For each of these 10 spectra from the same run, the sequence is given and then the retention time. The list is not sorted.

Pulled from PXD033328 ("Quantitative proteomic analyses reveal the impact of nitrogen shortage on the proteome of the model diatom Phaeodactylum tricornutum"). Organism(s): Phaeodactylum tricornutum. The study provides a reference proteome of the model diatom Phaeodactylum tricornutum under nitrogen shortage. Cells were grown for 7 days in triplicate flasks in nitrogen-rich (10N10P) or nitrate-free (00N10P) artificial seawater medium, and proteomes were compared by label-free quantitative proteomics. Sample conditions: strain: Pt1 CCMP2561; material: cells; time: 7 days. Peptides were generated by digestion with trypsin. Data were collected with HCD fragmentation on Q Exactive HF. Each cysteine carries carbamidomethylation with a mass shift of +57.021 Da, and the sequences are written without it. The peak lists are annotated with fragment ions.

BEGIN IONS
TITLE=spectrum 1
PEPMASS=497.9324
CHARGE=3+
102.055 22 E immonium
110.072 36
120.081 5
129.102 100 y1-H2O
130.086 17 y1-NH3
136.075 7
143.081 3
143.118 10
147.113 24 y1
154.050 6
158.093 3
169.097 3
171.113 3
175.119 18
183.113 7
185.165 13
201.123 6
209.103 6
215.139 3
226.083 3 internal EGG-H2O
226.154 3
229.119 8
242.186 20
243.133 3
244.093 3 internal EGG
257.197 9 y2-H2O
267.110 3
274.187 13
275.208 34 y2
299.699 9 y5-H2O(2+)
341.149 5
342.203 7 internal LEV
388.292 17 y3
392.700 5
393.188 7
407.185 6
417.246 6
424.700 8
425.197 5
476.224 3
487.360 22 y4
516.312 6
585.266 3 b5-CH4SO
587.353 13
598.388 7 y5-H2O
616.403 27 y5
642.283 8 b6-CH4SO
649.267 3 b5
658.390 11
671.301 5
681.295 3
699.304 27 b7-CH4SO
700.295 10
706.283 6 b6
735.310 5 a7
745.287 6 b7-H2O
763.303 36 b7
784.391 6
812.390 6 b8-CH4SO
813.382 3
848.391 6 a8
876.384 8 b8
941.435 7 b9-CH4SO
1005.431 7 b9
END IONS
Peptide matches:
* SM[+15.9949]REEGGLEVIKK	near certain, 99%
RT (min): 15.7

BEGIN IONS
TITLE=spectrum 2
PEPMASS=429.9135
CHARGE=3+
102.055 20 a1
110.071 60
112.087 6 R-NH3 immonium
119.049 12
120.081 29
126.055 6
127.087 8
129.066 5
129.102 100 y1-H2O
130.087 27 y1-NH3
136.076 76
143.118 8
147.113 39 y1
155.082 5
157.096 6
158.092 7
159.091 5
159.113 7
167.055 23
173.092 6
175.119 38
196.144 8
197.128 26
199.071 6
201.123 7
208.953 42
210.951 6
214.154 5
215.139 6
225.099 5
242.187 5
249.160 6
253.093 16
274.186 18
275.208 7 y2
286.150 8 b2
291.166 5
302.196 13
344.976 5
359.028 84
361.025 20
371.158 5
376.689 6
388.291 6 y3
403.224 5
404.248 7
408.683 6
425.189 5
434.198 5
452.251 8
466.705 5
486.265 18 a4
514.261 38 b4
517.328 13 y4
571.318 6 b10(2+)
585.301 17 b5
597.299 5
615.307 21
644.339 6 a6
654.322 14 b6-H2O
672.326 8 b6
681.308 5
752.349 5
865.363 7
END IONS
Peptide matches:
* ERLDASVELKK	near certain, 99%
RT (min): 17.9

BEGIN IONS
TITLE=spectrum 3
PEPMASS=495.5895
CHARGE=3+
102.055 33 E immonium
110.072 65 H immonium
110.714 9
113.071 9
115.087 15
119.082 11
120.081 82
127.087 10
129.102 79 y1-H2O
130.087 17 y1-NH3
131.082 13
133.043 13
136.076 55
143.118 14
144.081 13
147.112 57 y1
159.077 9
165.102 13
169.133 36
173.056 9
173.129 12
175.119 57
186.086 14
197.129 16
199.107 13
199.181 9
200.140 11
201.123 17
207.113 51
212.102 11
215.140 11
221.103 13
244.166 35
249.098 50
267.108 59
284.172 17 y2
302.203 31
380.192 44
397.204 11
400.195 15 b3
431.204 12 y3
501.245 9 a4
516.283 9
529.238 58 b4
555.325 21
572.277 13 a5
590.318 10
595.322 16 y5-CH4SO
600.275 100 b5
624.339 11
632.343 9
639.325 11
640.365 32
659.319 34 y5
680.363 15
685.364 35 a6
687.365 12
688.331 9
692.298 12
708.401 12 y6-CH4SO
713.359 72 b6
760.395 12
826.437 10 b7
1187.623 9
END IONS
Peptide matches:
* RNEEALLLDM[+15.9949]HK	near certain, 99%
RT (min): 23.8

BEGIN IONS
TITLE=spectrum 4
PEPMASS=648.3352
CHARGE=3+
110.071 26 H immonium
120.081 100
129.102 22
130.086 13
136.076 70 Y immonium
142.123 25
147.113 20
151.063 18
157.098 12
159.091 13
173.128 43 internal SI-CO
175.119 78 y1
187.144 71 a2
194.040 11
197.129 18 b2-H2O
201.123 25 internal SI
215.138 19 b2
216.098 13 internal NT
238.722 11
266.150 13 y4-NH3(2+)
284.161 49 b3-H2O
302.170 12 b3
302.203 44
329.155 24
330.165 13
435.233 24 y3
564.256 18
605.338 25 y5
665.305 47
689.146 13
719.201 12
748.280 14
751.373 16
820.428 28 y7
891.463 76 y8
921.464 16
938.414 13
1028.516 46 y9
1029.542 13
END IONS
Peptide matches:
* ITSILEEEHANTGLPYR	near certain, 99%
RT (min): 55.8

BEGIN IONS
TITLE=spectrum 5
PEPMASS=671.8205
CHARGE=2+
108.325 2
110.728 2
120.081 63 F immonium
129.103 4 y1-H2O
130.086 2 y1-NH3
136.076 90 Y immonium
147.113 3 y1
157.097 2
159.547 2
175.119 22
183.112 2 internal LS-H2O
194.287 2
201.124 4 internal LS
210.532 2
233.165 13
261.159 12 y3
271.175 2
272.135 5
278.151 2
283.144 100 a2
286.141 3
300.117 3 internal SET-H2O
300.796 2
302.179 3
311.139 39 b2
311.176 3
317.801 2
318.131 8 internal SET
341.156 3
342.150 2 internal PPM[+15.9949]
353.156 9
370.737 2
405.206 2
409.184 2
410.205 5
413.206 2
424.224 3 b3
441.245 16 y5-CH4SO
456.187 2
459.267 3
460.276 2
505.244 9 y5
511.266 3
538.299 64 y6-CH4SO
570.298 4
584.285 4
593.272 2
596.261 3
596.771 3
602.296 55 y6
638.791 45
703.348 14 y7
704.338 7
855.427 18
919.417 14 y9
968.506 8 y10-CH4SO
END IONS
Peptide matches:
* YFLSETPPM[+15.9949]GGK	near certain, 99%
RT (min): 38.8

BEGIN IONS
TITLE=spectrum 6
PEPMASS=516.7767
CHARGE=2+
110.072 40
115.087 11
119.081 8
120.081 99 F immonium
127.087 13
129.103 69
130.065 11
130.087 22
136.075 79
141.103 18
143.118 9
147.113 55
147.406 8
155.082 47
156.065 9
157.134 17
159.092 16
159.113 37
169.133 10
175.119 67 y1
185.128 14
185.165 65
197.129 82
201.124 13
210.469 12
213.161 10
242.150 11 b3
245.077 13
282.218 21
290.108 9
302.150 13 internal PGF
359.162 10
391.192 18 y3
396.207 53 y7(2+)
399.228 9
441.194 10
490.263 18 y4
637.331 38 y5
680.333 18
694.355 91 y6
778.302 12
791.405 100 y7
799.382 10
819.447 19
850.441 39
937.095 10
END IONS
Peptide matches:
* AGLPGFVSER	near certain, 99%
RT (min): 48.5

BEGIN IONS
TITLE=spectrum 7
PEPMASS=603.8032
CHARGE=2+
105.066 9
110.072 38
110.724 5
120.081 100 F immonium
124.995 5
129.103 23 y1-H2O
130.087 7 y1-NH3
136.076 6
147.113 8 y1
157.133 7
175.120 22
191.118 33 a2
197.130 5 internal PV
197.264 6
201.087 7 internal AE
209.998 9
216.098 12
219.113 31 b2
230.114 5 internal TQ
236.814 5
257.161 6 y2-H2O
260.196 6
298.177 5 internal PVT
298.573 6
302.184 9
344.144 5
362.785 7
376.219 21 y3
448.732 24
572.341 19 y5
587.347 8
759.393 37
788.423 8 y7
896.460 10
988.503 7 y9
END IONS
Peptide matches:
* FAAEESPVTQK	near certain, 99%
RT (min): 19.0

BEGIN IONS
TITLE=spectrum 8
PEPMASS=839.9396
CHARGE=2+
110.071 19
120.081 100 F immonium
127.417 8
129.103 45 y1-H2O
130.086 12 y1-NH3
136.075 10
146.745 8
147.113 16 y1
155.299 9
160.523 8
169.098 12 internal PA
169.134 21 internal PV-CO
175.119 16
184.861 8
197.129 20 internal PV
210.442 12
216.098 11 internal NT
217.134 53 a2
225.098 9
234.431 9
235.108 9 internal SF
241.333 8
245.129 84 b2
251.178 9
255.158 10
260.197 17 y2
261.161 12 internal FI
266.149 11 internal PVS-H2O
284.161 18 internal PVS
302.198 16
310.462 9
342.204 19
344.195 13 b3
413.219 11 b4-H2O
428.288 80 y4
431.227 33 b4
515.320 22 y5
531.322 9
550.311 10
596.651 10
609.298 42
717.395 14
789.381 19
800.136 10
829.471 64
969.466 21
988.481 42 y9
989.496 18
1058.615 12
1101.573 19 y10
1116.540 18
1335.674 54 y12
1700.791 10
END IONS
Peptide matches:
* FPVSFINTEESPALK	near certain, 99%
RT (min): 81.0

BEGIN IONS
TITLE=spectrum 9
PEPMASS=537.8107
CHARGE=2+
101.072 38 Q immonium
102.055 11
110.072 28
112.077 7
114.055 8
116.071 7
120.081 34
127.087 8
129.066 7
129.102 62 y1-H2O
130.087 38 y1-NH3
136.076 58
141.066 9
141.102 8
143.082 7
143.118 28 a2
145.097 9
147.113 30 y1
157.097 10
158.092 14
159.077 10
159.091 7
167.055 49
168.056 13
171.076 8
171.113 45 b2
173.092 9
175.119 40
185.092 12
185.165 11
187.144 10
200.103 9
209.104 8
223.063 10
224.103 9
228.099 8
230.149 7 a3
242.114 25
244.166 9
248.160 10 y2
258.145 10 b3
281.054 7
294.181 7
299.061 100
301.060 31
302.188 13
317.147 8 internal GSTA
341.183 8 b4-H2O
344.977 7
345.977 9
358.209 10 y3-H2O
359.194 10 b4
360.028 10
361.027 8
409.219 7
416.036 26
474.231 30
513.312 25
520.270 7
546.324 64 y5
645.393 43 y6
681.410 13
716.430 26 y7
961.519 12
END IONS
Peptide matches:
* LGSTAVGLQTK	near certain, 99%
RT (min): 22.0

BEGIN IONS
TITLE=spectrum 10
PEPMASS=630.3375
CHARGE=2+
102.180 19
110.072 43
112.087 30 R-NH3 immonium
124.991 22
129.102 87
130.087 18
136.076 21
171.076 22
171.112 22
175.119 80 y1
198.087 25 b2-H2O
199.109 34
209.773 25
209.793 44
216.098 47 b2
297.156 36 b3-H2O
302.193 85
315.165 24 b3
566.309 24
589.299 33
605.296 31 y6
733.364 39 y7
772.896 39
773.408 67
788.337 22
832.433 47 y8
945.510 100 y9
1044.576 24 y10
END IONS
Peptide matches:
* NTVLVQSNATGR	near certain, 99%
RT (min): 17.4